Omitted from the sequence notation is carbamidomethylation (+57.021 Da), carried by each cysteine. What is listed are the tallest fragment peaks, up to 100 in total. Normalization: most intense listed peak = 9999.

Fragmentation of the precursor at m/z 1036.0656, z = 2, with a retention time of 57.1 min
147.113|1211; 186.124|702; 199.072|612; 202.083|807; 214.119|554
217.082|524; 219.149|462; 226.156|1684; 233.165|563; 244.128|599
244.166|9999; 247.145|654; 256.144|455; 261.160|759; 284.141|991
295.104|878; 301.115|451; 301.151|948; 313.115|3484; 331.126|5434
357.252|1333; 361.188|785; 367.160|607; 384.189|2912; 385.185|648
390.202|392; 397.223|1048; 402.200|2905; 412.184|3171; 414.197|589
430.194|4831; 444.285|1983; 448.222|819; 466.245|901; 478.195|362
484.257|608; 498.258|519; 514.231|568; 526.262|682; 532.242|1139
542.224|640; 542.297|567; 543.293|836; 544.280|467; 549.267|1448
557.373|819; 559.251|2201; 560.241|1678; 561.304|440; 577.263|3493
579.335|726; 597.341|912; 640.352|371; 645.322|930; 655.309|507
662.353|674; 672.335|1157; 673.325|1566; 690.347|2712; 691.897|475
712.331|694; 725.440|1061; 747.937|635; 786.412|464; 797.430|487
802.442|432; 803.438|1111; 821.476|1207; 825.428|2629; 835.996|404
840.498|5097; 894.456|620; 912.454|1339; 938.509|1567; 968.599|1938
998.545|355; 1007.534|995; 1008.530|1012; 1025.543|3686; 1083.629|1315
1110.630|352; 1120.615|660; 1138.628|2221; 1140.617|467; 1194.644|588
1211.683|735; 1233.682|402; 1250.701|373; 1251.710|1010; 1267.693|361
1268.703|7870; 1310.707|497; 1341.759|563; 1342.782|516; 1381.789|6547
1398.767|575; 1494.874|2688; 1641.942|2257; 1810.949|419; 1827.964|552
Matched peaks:
y1 +K	147.113
y2 +P	244.166
y3 +L	357.252
y4 +S	444.285
y5 +I	557.373
y7 +PW	840.498
y8 +K	968.599
y9 +D	1083.629
y10 +Q	1211.683
y11 +G	1268.703
y12 +I	1381.789
y13 +I	1494.874
y13++	747.937
y14 +F	1641.942
y14++	821.476
b2 +ES	217.082
b3 +N	331.126
b4 +V	430.194
b5 +F	577.263
b6 +I	690.347
b7 +I	803.438
b16	1827.964
y2-H2O	226.156
y6-H2O	725.440
y10-NH3	1194.644
y10-H2O++	597.341
y11-H2O	1250.701
b2-H2O	199.072
b3-H2O	313.115
b4-H2O	412.184
b5-H2O	559.251
b5-NH3	560.241
b6-H2O	672.335
b6-NH3	673.325
b7-NH3	786.412
b16-NH3	1810.949
a4	402.200
a5	549.267
a6	662.353
int(NV-CO)	186.124
int(SN)	202.083
int(NV)	214.119
int(VF-CO)	219.149
int(FI-CO)	233.165
int(DK)	244.128
int(VF)	247.145
int(PW-CO)	256.144
int(FI)	261.160
int(PW)	284.141
int(GQD)	301.115
int(SNV)	301.151
int(NVF)	361.188
int(PWI)	397.223
int(IGQD)	414.197
int(SNVF)	448.222
int(PWIS)	484.257
Proposed peptide: ESNVFIIGQDKPWISLPK
ID confidence: high, 99%
Alternative assignments: none found
Modifications: none | Formula: C97H151N23O27 | Monoisotopic mass: 2070.1150 Da | Precursor mass error: +0.8 ppm | Backbone bonds with an ion: 15 of 17 | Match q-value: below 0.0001 | Protein: 40S ribosomal protein S4 (FUG_LOCUS55317, A0A4E9D9E9) | Protein positions: 862-879 | Organism: Gibberella zeae | Order taken from the database: E1-S2, P12-W13

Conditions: Sample origin: Fusarium graminearum. Cleavage enzyme: trypsin. Acquired on Q Exactive.